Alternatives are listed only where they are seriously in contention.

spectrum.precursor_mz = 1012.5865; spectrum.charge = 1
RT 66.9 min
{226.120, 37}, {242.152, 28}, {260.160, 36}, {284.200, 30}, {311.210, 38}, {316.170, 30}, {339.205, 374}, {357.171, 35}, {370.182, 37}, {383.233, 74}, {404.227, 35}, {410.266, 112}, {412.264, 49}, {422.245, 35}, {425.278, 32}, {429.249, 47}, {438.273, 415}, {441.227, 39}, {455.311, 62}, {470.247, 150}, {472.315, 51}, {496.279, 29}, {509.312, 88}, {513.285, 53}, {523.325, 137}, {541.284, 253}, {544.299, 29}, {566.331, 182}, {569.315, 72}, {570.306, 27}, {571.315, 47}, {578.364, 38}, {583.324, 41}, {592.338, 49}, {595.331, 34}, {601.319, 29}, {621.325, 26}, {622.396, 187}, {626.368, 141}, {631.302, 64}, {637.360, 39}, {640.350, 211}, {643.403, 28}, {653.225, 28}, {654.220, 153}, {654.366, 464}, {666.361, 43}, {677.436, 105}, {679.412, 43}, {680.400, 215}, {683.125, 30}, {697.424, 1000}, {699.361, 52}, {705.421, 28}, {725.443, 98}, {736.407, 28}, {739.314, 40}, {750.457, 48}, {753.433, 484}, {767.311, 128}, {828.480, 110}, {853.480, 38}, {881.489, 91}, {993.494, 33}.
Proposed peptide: ALMPQLVQL, probability 99%
Modified residues: none
Elemental formula: C46H81N11O12S
Monoisotopic mass: 1011.5787 Da
Precursor mass error: +0.5 ppm
Matched intensity: 62%
Cleavages seen: 6 of 8
Taxon: Homo sapiens
Precursor neutral mass: 1011.579 Da
Annotation:
260.160: y2
472.315: y4
697.424: y6
828.480: y7
316.170: b3
541.284: b5
654.366: b6
753.433: b7
881.489: b8
242.152: y2-H2O
680.400: y6-NH3
736.407: b7-NH3
513.285: a5
626.368: a6
725.443: a7
226.120: internal PQ
339.205: internal PQL
438.273: internal PQLV
470.247: internal LMPQ
566.331: internal PQLVQ

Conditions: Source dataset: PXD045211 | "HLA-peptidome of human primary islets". The analysed material came from Homo sapiens. Recorded for this sample: material: pancreatic islets; clinical group: non-diabetic donor; treatment: none (untreated); extract: HLA class I-bound peptides (W6/32 immunoprecipitation). The spectra come from peptides that were not subjected to protease digestion. MS/MS acquired on timsTOF SCP.